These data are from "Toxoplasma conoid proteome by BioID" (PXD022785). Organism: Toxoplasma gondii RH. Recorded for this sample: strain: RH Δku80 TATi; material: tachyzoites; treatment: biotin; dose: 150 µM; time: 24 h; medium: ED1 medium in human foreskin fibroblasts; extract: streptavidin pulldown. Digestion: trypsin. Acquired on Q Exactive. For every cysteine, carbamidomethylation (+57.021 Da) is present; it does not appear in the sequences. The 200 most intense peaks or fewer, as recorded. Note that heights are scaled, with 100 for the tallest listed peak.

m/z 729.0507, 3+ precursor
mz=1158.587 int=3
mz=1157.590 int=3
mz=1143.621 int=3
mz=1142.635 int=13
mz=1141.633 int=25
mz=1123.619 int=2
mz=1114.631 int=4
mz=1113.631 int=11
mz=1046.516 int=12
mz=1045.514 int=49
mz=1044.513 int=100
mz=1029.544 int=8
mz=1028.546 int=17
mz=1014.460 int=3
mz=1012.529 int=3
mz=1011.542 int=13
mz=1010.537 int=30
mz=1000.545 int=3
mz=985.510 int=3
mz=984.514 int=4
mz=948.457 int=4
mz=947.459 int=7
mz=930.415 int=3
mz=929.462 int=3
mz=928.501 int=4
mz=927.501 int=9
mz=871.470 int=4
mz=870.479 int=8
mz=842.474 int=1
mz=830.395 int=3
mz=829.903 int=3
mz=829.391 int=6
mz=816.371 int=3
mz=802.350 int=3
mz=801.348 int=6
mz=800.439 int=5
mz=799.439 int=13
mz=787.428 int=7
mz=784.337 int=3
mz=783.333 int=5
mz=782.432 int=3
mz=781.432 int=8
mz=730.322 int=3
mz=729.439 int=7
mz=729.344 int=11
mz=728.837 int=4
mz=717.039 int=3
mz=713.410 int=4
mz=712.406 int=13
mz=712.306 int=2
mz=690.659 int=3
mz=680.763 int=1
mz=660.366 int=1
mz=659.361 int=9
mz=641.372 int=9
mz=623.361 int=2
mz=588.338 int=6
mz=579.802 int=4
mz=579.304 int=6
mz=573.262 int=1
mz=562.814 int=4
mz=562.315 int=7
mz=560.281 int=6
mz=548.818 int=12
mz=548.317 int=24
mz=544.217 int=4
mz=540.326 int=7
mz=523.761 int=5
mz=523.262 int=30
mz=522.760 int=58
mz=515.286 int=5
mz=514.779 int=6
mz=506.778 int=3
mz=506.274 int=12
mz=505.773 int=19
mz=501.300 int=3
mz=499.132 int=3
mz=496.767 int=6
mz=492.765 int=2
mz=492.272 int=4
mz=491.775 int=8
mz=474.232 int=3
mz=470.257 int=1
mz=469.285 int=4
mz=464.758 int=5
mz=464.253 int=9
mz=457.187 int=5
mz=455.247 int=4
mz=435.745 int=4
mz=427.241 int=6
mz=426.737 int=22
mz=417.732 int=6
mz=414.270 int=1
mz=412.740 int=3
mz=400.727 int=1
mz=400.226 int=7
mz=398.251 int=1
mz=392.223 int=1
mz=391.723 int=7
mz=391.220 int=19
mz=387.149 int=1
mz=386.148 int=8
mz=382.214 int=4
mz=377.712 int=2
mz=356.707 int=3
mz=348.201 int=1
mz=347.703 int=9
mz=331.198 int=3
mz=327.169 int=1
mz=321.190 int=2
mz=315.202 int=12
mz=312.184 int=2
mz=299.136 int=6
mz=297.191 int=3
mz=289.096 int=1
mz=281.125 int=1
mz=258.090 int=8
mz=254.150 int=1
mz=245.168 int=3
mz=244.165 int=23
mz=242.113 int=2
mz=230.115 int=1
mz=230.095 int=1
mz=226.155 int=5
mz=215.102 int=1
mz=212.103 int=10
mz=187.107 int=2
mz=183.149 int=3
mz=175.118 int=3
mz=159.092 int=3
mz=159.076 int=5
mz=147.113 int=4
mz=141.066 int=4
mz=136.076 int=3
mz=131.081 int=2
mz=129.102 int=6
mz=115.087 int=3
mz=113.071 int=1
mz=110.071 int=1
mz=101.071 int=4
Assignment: RQLAATASAGTLPCQASSVAPK
P(correct): 0.99
Mass error: -0.8 ppm; Matched intensity: 78%; Bonds covered: 18 of 21; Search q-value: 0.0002; Protein: Putative transmembrane protein (BN1205_095330, B6K8J1); Residues: 4214-4235; Taxon: Toxoplasma gondii; Residues whose order the peaks leave open: R1-L3, Q15-A16
Ions assigned: 101.071 imm(Q); 129.102 y1-H2O; 131.081 internal AS-CO; 141.066 internal AS-H2O; 147.113 y1; 159.076 internal AS; 187.107 internal SV; 212.103 internal ASA-H2O; 226.155 y2-H2O; 230.095 internal PC-CO; 230.115 internal ASA; 244.165 y2; 245.168 y2 isotope; 258.090 internal PC; 289.096 internal CQ; 297.191 y3-H2O; 312.184 b6-H2O++; 315.202 y3; 321.190 b6++; 347.703 b7-H2O++; 348.201 b7-NH3++; 356.707 b7++; 386.148 internal PCQ; 387.149 internal PCQ isotope; 391.220 b8-H2O++; 391.723 b8-H2O++ isotope; 392.223 b8-H2O++ 2nd isotope; 398.251 b3; 400.226 b8++; 400.727 b8++ isotope; 414.270 y4; 426.737 b9-H2O++; 427.241 b9-H2O++ isotope; 435.745 b9++; 455.247 b10-H2O++; 457.187 internal PCQA; 464.253 b10++; 464.758 b10++ isotope; 469.285 b4; 474.232 y9++; 501.300 y5; 505.773 b11-H2O++; 506.274 b11-H2O++ isotope; 506.778 b11-H2O++ 2nd isotope; 514.779 b11++; 515.286 b11++ isotope; 522.760 y10++; 523.262 y10++ isotope; 523.761 y10++ 2nd isotope; 540.326 b5; 544.217 internal PCQAS; 562.315 b12-H2O++; 562.814 b12-H2O++ isotope; 579.304 y11++; 579.802 y11++ isotope; 588.338 y6; 623.361 b6-H2O; 641.372 b6; 712.406 b7; 713.410 b7 isotope; 781.432 b8-H2O; 782.432 b8-H2O isotope; 787.428 y8; 799.439 b8; 800.439 b8 isotope; 870.479 b9; 927.501 b10; 928.501 b10 isotope; 929.462 y9-H2O; 947.459 y9; 948.457 y9 isotope; 1010.537 b11-H2O; 1011.542 b11-H2O isotope; 1028.546 b11; 1029.544 b11 isotope; 1044.513 y10; 1045.514 y10 isotope; 1046.516 y10 2nd isotope; 1113.631 a12; 1114.631 a12 isotope; 1123.619 b12-H2O; 1141.633 b12; 1142.635 b12 isotope; 1157.590 y11; 1158.587 y11 isotope